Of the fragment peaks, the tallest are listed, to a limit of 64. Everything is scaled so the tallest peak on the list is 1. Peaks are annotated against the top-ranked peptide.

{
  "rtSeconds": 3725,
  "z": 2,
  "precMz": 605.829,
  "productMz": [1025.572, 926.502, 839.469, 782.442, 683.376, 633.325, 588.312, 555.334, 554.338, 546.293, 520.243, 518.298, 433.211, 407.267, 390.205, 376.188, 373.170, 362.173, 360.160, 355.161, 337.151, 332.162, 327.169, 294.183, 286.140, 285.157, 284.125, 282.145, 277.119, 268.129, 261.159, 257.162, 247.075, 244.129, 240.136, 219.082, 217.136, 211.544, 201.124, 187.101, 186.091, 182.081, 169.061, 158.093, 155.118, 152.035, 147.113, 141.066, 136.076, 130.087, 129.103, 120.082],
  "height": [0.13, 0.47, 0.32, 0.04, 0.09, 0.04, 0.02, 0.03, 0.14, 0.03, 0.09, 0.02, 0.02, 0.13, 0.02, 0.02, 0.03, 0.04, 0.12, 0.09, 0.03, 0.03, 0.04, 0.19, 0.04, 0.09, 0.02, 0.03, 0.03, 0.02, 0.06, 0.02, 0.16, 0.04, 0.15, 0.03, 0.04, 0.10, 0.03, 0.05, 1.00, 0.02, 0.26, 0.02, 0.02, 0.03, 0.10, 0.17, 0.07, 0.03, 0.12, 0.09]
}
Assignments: y1 +K = 147.113, y2 +F = 294.183, y3 +L = 407.267, y4 +F = 554.338, y5 +E = 683.376, y6 +V = 782.442, y7 +G = 839.469, y8 +S = 926.502, y9 +V = 1025.572, b3 +ANV = 285.157, y1-H2O = 129.103, y1-NH3 = 130.087, b2-NH3 = 169.061, b3-NH3 = 268.129, b4-NH3 = 355.161, a2 = 158.093, a3 = 257.162, internal VSG = 244.129, internal FL = 261.159, internal EF = 277.119, internal GVE = 286.140, internal VEF = 376.188, internal EFL = 390.205, internal GVEF = 433.211, immonium F = 120.082
Putative peptide: ANVSGVEFLFK (near certain, 99%)
Chemical formula: C57H87N13O16
Calculated mass: 1209.6394 Da
Explained intensity: 51%
Bond coverage: 9 of 10
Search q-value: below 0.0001
Neutral mass: 1209.643 Da
Order taken from the database: A1-N2

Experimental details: This sample is of Brucella abortus origin. Sample conditions: strain: 104-M; material: cells. Enzyme used for proteolysis: trypsin. Tandem mass spectra were obtained on Q Exactive.